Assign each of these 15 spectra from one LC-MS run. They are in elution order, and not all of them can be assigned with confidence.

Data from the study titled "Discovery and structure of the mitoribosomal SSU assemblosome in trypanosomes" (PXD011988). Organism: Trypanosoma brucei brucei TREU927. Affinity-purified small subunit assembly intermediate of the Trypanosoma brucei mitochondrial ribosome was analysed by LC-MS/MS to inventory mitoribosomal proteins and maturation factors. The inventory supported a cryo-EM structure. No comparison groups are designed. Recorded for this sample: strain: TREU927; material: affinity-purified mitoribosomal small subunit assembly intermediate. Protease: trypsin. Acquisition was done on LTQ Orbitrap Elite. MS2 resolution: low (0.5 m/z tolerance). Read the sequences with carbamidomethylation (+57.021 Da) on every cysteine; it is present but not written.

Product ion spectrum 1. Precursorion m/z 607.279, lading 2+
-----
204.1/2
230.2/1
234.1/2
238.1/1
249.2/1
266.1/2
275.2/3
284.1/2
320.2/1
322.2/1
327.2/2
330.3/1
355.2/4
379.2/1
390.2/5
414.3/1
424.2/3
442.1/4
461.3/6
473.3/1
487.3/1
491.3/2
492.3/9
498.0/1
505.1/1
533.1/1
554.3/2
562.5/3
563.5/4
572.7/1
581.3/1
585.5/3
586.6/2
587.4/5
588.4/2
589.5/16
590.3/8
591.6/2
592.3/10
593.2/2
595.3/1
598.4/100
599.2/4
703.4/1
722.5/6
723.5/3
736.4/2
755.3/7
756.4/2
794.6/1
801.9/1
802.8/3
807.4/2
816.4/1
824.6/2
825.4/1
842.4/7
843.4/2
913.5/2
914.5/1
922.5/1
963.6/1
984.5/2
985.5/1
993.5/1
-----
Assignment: QTAASYMAN[+0.9840]AGK 98%
Monoisotopic mass: 1212.5445 Da; Backbone bonds with an ion: 7 of 11
Annotated peaks:
ion	m/z
y3	275.2
y4	390.2
y5	461.3
y6	592.3
y7	755.3
y8	842.4
y10	984.5
b4-NH3	355.2
b5-NH3	442.1
b7-NH3	736.4
p-H2O++	598.4
y6 isotope	593.2
y7 isotope	756.4
y8 isotope	843.4
y10 isotope	985.5

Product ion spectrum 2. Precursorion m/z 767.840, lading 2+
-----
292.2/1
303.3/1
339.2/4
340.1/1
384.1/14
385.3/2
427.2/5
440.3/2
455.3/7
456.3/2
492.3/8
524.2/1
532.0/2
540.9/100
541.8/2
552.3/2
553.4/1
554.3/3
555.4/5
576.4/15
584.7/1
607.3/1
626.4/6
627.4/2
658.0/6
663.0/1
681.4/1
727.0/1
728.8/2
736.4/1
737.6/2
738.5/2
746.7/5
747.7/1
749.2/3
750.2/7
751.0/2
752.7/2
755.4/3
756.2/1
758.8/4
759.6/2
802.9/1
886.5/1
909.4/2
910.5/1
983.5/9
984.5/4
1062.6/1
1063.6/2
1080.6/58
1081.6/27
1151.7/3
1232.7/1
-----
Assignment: GYYAPPMEGEHQR 99%
Monoisotopic mass: 1533.6671 Da; Backbone bonds with an ion: 8 of 12
Annotated peaks:
ion	m/z
y2	303.3
y3	440.3
y5	626.4
y6	755.4
y8	983.5
y8++	492.3
y9	1080.6
y9++	540.9
y10	1151.7
y10++	576.4
y11++	658.0
b3	384.1
b4	455.3
b8	909.4
a4	427.2
p-H2O++	758.8
b3 isotope	385.3
b4 isotope	456.3
y5 isotope	627.4
y6 isotope	756.2
b8 isotope	910.5
y8 isotope	984.5
y9 isotope	1081.6

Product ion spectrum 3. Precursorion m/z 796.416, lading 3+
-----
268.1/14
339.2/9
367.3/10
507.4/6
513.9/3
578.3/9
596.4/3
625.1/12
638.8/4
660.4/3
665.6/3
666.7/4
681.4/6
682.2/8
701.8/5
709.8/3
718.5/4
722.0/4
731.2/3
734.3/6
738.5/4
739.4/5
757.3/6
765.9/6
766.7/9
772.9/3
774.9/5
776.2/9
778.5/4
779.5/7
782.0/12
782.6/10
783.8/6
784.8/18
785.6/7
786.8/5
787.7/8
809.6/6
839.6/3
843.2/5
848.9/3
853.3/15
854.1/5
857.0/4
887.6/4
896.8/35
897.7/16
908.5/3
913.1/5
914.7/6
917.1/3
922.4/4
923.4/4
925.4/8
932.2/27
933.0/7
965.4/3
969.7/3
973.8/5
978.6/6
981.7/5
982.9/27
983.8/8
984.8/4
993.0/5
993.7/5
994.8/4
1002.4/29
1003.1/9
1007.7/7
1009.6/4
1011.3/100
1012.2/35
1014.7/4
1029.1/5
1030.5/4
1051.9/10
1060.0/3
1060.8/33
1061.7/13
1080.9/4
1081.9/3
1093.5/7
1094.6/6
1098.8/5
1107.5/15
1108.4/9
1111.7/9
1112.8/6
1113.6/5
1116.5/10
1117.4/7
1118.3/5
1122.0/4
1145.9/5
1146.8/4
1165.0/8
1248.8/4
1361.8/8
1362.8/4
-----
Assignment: PGLVGTASSSPNAHGSQFFILTAK 99%
Monoisotopic mass: 2386.2281 Da; Backbone bonds with an ion: 10 of 23
Annotated peaks:
ion	m/z
y10	1111.7
y11	1248.8
y11++	625.1
y12++	660.4
y15++	809.6
y16++	853.3
y17++	896.8
y18++	932.2
y19++	982.9
y20++	1011.3
y21++	1060.8
b3	268.1
b4	367.3
b7	596.4
b7-H2O	578.3
a4	339.2
y10 isotope	1112.8

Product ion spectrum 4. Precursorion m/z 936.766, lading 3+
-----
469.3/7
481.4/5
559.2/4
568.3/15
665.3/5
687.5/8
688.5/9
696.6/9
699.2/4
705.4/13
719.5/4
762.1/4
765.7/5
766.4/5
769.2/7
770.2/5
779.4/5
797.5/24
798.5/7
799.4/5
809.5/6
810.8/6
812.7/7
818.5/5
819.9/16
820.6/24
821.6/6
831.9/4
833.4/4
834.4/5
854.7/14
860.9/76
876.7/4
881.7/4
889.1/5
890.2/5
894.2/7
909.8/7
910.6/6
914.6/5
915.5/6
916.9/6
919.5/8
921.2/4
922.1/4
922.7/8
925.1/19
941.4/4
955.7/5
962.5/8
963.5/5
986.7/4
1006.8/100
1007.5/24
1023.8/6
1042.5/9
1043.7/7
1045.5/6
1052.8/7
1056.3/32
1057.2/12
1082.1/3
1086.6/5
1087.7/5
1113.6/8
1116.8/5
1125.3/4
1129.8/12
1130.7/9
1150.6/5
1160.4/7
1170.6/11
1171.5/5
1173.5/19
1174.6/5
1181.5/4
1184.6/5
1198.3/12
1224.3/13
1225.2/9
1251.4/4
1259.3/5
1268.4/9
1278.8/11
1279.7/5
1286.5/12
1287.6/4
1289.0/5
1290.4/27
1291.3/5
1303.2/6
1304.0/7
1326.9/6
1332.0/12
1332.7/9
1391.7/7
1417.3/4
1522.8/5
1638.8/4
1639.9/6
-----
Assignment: not identified

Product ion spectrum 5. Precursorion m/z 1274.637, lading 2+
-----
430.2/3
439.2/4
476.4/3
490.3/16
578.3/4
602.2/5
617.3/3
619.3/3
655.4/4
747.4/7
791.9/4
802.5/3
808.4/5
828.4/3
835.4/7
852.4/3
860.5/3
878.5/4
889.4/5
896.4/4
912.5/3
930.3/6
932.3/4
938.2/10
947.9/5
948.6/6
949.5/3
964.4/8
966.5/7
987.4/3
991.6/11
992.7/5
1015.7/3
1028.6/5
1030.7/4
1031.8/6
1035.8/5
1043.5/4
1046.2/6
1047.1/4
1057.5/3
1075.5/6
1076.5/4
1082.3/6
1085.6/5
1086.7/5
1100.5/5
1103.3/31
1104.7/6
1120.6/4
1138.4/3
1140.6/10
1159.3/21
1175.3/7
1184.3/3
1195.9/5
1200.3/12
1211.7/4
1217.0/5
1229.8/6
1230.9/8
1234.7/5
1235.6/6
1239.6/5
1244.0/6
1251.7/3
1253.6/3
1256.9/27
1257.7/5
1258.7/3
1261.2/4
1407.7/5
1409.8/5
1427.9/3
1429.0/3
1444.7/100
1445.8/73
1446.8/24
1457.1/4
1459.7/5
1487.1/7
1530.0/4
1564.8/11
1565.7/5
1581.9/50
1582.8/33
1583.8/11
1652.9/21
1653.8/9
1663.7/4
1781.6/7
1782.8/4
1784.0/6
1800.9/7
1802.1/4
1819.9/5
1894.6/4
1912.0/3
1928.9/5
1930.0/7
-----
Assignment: ETLLYFQAHPINEMIQEPFAR via the M+1 peak 90% / ETLLYFQAHPIN[+0.9840]EMIQEPFAR 5%
The extra dalton could be deamidation or an isotope peak.
Monoisotopic mass: 2546.2628 Da; Backbone bonds with an ion: 12 of 20
Annotated peaks for the first candidate:
ion	m/z
y4	490.3
y5	619.3
y6	747.4
y7	860.5
y8	991.6
y9	1120.6
y10	1234.7
y12	1444.7
y13	1581.9
y14	1652.9
y16++	964.4
y19++	1159.3
b8	966.5
b15	1800.9
b16	1928.9
y13-NH3	1564.8
b4-H2O	439.2
b7-NH3	878.5
b8-H2O	948.6
b9-H2O	1085.6
b12-H2O	1409.8
b15-NH3	1784.0
b16-NH3	1912.0
a9	1075.5
y8 isotope	992.7
y12 isotope	1445.8
y13-NH3 isotope	1565.7
y13 isotope	1582.8
y14 isotope	1653.8
b16 isotope	1930.0

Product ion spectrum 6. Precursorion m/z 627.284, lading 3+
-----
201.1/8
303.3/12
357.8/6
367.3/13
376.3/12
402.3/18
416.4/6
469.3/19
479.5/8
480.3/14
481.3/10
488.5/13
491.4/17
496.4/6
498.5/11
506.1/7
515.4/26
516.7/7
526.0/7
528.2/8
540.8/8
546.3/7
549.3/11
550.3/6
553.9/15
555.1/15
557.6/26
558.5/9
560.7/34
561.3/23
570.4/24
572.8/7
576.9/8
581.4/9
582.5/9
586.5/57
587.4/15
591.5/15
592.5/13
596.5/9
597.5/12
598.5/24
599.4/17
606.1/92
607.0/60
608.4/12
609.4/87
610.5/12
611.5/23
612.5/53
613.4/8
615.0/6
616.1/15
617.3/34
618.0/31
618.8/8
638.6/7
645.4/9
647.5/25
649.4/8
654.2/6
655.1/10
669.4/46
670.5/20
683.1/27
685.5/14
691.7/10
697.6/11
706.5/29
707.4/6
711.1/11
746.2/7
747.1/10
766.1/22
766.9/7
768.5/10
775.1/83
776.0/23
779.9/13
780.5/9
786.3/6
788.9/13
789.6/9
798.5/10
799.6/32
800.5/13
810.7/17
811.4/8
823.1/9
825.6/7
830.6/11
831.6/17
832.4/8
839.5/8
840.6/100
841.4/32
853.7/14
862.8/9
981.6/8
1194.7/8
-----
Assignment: SLMGALPAPYGDAEFFR + a calcium ion in place of two protons (+37.947 Da) (site open) 90%
Annotated peaks:
ion	m/z
y3	469.3
y4	598.5
y5	669.4
y9++	570.4
y10++	606.1
y12++	711.1
y14++	775.1
y15++	840.6
b2	201.1
b14++	706.5
b15++	779.9
b16++	853.7
y4-NH3	581.4

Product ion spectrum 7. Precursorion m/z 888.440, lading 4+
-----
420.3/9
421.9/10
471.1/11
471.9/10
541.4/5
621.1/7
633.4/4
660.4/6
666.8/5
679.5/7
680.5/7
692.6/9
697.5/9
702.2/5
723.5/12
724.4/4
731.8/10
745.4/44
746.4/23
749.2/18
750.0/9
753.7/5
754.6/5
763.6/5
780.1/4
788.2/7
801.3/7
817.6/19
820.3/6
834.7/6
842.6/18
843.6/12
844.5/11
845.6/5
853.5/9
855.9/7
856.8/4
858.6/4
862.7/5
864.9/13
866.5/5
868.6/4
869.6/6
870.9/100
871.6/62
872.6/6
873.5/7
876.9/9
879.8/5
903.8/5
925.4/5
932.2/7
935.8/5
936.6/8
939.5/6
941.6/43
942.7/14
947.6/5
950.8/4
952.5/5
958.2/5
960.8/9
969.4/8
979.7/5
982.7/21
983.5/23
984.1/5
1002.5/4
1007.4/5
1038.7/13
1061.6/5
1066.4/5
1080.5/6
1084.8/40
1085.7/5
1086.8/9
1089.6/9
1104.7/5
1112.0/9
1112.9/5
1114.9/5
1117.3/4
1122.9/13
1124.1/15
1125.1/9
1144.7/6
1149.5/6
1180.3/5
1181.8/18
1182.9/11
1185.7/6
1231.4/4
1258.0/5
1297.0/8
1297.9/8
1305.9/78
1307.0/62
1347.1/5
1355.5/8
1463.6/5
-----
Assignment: IRPNVVYVPDTEPTVASWCLEDELPTCIVR and a sodium ion in place of a proton (+21.982 Da), position not fixed by the fragments 40%
Annotated peaks:
ion	m/z
y6	745.4
y7	858.6
y18++	1084.8
y22++	1305.9
b6	679.5
b7	842.6
b7++	421.9
b8	941.6
b9	1038.7
b12++	692.6
b16++	876.9
y6 isotope	746.4
b7 isotope	843.6
b8 isotope	942.7

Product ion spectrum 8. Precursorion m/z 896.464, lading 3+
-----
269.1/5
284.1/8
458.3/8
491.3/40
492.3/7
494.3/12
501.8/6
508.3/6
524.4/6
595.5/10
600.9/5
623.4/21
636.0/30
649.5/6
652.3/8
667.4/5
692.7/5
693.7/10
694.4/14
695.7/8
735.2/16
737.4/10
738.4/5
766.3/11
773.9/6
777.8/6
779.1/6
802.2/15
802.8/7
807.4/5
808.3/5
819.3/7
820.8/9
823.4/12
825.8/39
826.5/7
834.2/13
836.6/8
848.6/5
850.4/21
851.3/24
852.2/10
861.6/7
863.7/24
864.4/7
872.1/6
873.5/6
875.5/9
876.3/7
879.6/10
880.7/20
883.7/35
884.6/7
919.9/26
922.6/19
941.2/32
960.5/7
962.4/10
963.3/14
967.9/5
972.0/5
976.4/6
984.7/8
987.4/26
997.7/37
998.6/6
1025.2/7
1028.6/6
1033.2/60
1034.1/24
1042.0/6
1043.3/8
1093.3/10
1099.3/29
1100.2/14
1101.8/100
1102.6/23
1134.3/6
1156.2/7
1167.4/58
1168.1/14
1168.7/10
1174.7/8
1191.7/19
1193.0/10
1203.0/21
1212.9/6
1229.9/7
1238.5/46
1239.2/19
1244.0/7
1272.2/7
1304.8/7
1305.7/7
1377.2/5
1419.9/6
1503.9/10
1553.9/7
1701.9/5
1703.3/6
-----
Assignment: VLAAMHAIDVLNILGFHLMDGSTAR with a sodium ion in place of a proton (+21.982 Da); the site is not settled 90%
Annotated peaks:
ion	m/z
y5	491.3
y7	737.4
y8	850.4
y9	987.4
y9++	494.3
y11	1191.7
y12	1304.8
y14++	766.3
y15++	823.4
y17++	941.2
y18++	997.7
y19++	1033.2
y20++	1101.8
y21++	1167.4
y22++	1203.0
y22+++	802.2
y23++	1238.5
y23+++	825.8
b3	284.1
b6	623.4
b7	694.4
b8	807.4
b12++	636.0
b13++	692.7
b15	1553.9
b16++	851.3
b17++	919.9
b20++	1099.3
y24+++ or y16-H2O++	863.7
y5 isotope	492.3
y7 isotope	738.4
y12 isotope	1305.7

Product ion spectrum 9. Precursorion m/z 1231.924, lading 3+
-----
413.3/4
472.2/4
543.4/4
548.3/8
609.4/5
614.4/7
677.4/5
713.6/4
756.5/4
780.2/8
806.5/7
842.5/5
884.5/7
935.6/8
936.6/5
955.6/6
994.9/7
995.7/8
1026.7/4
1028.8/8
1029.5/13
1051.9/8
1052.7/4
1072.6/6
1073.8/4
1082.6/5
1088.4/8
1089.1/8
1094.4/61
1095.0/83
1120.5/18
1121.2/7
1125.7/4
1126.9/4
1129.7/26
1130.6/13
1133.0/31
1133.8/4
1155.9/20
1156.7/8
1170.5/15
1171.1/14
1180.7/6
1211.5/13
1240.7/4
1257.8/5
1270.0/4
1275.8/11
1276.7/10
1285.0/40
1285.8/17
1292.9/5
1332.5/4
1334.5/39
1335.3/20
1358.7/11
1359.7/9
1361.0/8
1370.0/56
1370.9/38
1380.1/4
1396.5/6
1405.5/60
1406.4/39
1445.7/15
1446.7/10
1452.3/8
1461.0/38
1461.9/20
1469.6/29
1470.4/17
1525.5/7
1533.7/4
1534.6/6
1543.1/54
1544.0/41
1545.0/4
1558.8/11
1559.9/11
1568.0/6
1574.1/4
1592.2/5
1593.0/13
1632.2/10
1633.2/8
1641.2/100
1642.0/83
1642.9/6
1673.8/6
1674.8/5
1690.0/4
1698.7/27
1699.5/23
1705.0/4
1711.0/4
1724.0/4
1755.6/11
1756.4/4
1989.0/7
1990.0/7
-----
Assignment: ALLDPVFQAAVEEAHLWEDLSTQ[+0.9840]GHEEESSVGAK 40%
Annotated peaks:
ion	m/z
y6	548.3
y7	677.4
y8	806.5
y9	935.6
y10	1072.6
y11	1129.7
y18++	995.7
y19++	1051.9
y20++	1120.5
y21++	1155.9
y23++	1285.0
y24++	1334.5
y25++	1370.0
y26++	1405.5
y27++	1469.6
y28++	1543.1
y28+++	1029.5
y29++	1593.0
y30++	1641.2
y30+++	1094.4
y31++	1698.7
y31+++	1133.0
y32++	1755.6
b4	413.3
b6	609.4
b7	756.5
b8	884.5
b9	955.6
b10	1026.7
b11	1125.7
b16	1705.0
b25++	1380.1
y12-H2O	1240.7
y22-H2O++	1211.5
y30-H2O++	1632.2
y9 isotope	936.6
y10 isotope	1073.8
y11 isotope	1130.6

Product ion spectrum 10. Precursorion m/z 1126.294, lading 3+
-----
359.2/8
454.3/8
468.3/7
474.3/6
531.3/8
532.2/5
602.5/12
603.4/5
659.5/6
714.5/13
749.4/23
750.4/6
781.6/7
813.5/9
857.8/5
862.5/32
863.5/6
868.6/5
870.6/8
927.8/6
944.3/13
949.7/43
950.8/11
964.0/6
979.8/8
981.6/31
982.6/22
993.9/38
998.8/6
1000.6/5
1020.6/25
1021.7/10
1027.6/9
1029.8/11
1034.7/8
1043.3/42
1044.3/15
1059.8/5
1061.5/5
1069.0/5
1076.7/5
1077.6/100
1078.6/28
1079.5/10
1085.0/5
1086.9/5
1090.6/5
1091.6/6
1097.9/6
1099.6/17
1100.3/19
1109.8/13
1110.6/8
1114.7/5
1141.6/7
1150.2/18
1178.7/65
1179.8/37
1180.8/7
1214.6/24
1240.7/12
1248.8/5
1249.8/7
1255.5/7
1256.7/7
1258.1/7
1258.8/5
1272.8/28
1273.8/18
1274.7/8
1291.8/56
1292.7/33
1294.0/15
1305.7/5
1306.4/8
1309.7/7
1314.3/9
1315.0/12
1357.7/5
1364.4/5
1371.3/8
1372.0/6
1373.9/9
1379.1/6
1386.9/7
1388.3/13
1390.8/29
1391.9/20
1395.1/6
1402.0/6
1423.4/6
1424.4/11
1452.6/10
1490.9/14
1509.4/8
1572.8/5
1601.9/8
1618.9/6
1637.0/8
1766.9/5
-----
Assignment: LLARPETSLKYPGLAEFVVLTGASLFAGDALR via the M+1 peak 99%
Monoisotopic mass: 3374.8602 Da; Backbone bonds with an ion: 21 of 31
Annotated peaks:
ion	m/z
y3	359.2
y4	474.3
y5	531.3
y6	602.5
y7	749.4
y8	862.5
y9	949.7
y10	1020.6
y11	1077.6
y12	1178.7
y13	1291.8
y14	1390.8
y16	1637.0
b4	454.3
b7	781.6
b8	868.6
b9	981.6
b10	1109.8
b11	1272.8
b16++	870.6
b17++	944.3
b18++	993.9
b19++	1043.3
b20++	1099.6
b21++	1150.2
b23++	1214.6
b25++	1314.3
b27++	1423.4
b29++	1509.4
b31++	1601.9
b20-H2O++	1090.6
b24-H2O++	1248.8
y6 isotope	603.4
y7 isotope	750.4
y8 isotope	863.5
y9 isotope	950.8
b9 isotope	982.6
y10 isotope	1021.7
y11 isotope	1078.6
b10 isotope	1110.6
y12 isotope	1179.8
y13 isotope	1292.7
y14 isotope	1391.9

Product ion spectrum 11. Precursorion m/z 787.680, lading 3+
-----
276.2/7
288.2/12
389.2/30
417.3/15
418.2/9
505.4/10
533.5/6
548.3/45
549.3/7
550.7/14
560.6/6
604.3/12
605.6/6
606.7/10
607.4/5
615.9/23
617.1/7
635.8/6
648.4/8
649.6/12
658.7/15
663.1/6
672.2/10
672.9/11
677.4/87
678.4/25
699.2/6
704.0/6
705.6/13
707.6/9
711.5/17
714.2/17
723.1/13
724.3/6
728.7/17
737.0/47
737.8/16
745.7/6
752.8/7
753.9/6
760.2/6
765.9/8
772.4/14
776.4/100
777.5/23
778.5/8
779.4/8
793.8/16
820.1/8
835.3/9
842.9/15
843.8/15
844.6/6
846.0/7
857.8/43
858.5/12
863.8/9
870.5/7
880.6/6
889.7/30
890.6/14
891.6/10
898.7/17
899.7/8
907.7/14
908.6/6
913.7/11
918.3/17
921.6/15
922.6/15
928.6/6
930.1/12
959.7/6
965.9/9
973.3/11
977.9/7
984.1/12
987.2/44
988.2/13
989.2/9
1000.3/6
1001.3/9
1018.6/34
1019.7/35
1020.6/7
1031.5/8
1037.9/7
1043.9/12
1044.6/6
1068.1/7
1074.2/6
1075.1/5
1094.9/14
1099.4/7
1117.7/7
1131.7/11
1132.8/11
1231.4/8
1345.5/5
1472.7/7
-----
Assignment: CDLMQGQEDMIELVEMELR, carrying a sodium ion in place of a proton (+21.982 Da) at an undetermined site 90%
Annotated peaks:
ion	m/z
y2	288.2
y3	417.3
y4	548.3
y5	677.4
y6	776.4
y8	1018.6
y9	1131.7
y14++	857.8
y15++	921.6
y16++	987.2
y17++	1043.9
b2	276.2
b3	389.2
b5	648.4
b9	1099.4
b10++	615.9
b11++	672.2
b12	1472.7
b12++	737.0
b14++	842.9
b15++	907.7
b16++	973.3
y16-H2O++	977.9
y4 isotope	549.3
y5 isotope	678.4
y6 isotope	777.5

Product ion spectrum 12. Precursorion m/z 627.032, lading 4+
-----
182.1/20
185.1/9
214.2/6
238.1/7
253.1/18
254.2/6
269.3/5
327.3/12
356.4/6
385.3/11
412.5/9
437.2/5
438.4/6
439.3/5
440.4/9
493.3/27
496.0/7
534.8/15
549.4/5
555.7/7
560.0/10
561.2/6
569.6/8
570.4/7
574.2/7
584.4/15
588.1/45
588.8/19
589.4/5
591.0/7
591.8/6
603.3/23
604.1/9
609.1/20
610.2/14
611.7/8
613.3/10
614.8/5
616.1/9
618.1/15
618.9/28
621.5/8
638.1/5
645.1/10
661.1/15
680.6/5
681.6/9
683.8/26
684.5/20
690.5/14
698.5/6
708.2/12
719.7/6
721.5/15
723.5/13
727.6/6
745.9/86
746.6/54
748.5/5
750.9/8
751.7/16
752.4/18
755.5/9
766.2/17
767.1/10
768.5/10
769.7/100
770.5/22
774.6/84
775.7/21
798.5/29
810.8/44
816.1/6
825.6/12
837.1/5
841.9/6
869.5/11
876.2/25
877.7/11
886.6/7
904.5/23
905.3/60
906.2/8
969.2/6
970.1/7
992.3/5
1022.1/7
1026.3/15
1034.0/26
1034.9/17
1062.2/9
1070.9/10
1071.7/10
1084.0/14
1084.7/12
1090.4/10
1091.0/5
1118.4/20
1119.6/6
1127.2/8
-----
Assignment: LAAALEEGMEELMVHTMTAVSAY plus a potassium ion in place of a proton (+37.956 Da), site not determined 90%
Annotated peaks:
ion	m/z
y1	182.1
y2	253.1
y13++	745.9
y14++	810.8
y15++	876.2
y16++	904.5
y17++	969.2
y19++	1090.4
b2	185.1
b4	327.3
b5	440.4
b7	698.5
b8	755.5
b9	886.6
b11++	591.8
b21++	1127.2
b3-H2O	238.1

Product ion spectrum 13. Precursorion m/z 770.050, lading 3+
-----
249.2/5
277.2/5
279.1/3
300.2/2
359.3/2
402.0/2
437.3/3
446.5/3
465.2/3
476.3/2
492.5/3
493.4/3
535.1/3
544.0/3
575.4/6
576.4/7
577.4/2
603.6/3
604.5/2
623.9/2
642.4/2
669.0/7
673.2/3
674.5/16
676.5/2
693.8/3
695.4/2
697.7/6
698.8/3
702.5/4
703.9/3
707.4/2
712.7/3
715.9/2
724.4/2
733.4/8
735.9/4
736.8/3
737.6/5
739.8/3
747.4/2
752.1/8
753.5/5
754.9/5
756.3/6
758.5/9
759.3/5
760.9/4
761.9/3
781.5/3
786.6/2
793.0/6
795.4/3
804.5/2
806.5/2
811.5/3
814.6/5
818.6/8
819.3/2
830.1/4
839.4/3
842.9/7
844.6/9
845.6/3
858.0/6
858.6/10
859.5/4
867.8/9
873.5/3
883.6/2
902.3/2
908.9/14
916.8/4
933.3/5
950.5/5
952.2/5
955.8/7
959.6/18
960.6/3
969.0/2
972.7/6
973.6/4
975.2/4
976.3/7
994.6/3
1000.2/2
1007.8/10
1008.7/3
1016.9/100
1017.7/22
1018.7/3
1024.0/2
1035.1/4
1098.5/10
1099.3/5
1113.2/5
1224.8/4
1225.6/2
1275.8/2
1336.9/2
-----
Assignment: no confident match

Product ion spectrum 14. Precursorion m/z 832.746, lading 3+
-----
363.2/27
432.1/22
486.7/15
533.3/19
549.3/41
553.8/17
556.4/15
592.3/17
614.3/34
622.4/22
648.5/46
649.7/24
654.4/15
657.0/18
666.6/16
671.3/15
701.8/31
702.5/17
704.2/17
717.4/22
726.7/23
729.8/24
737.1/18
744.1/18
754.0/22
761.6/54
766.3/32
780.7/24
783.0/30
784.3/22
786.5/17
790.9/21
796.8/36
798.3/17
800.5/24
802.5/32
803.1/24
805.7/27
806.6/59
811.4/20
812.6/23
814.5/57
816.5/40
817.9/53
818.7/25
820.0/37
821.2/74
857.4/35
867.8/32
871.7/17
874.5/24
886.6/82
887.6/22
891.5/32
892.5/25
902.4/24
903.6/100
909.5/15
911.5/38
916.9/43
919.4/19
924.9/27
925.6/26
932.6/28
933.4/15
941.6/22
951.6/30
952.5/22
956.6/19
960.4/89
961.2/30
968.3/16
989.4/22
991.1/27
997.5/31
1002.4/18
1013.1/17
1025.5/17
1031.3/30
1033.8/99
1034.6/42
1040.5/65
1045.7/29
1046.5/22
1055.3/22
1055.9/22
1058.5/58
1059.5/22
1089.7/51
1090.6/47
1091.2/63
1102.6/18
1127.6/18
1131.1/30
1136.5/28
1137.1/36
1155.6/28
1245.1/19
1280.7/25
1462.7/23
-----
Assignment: DAMLFFNVFESQLGNIVSVSTR and a sodium ion in place of a proton (+21.982 Da), position not fixed by the fragments 90%
Annotated peaks:
ion	m/z
y3	363.2
y5	549.3
y6	648.5
y7	761.6
y9	932.6
y10	1045.7
y16++	886.6
y17++	960.4
y18++	1033.8
b12++	726.7
b13++	783.0
b14-H2O++	802.5
b14++ or a7	811.4
y6 isotope	649.7
y9 isotope	933.4

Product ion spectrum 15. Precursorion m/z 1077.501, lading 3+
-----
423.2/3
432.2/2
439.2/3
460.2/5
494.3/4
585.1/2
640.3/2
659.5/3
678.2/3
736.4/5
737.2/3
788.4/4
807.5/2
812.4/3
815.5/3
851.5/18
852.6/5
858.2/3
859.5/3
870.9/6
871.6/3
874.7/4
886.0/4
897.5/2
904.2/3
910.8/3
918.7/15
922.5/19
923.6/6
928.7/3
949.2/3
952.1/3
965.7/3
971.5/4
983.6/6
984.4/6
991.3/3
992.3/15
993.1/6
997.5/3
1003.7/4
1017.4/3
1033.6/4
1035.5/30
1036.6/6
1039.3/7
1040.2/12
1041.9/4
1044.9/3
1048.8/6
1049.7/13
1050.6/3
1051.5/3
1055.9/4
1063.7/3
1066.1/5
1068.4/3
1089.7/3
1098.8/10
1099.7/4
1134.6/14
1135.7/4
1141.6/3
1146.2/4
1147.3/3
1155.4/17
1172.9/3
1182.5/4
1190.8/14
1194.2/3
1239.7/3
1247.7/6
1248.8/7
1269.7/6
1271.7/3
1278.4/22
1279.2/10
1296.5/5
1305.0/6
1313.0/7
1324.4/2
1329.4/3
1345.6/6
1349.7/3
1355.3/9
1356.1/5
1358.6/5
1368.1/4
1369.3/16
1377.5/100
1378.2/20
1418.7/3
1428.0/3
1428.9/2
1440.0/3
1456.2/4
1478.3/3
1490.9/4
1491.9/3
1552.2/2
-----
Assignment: DGFGTPTPLEDVCTIVNELVLADLEAM[+15.9949]EK plus a potassium ion in place of a proton (+37.956 Da), site not determined 90%
Annotated peaks:
ion	m/z
y3	423.2
y4	494.3
y6	736.4
y7	851.5
y8	922.5
y9	1035.5
y10	1134.6
y11	1247.7
y13	1490.9
y22++	1278.4
y24++	1377.5
y26++	1456.2
b18++	992.3
b20++	1098.8
b21++	1155.4
b22++	1190.8
b25++	1369.3
b5-H2O	460.2
b19-H2O++	1040.2
y7 isotope	852.6
y8 isotope	923.6
y9 isotope	1036.6
y10 isotope	1135.7
y13 isotope	1491.9